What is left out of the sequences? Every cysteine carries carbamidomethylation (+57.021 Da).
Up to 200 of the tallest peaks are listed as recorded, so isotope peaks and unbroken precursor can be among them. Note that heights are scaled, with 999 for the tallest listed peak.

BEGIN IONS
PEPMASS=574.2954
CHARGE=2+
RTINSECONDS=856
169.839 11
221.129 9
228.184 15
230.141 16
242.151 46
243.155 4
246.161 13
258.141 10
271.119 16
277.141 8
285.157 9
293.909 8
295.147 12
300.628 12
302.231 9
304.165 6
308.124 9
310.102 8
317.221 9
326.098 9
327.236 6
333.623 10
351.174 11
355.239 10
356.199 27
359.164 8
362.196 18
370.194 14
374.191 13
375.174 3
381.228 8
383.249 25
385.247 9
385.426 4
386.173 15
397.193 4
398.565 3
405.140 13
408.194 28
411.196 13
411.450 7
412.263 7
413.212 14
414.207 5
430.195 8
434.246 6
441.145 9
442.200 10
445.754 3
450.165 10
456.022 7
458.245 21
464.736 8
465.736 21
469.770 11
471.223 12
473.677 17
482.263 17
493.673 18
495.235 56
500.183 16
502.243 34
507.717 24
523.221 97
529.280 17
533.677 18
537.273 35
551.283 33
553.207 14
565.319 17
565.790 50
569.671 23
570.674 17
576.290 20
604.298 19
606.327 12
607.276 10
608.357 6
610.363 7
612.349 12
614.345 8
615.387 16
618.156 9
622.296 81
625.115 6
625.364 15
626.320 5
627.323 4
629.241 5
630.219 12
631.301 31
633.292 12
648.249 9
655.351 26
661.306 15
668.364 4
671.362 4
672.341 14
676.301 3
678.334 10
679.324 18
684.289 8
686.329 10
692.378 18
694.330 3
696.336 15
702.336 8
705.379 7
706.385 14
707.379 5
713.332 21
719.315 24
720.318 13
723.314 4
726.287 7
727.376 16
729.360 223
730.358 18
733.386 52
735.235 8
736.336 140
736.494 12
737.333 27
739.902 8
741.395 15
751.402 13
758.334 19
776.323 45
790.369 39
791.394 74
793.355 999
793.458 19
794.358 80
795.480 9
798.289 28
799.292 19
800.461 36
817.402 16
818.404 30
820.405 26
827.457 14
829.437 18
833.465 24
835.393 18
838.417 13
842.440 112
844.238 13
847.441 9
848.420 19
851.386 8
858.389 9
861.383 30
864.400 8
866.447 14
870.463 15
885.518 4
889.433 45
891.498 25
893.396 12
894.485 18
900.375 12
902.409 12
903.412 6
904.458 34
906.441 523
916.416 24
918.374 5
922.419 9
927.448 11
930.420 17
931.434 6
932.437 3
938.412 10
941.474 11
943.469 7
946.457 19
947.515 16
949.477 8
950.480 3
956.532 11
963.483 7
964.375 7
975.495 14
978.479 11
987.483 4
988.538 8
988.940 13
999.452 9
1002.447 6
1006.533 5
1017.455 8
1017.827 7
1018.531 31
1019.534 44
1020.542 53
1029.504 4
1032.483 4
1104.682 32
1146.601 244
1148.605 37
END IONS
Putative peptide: GALIGNVDNM[Oxidation]K (99%)
Modifications: oxidation on M10
Precursor error: +5.2 ppm
Cleavages seen: 7 of 10
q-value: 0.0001
From protein: Polymer-forming cytoskeletal protein (AM587_10008320, W2NW37)
Organism: Phytophthora nicotianae
Fragment matches:
242.151 → b(3)
243.155 → b(3) isotope
285.157 → internal IGN
355.239 → b(4)
408.194 → y(3)
412.263 → b(5)
523.221 → y(4)
537.273 → y(10)-NH3 2+
565.790 → prec-NH3 2+
622.296 → y(5)
625.364 → b(7)
719.315 → y(6)-NH3
720.318 → y(6)-NH3 isotope
729.360 → y(7)-CH4SO
730.358 → y(7)-CH4SO isotope
736.336 → y(6)
737.333 → y(6) isotope
776.323 → y(7)-NH3
793.355 → y(7)
794.358 → y(7) isotope
842.440 → y(8)-CH4SO
906.441 → y(8)
1019.534 → y(9)
1020.542 → y(9) isotope

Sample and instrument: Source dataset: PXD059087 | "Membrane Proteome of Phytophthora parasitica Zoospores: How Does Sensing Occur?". The origin of the sample is Phytophthora nicotianae. The proteins underwent trypsin digestion. The spectra were recorded on timsTOF Pro.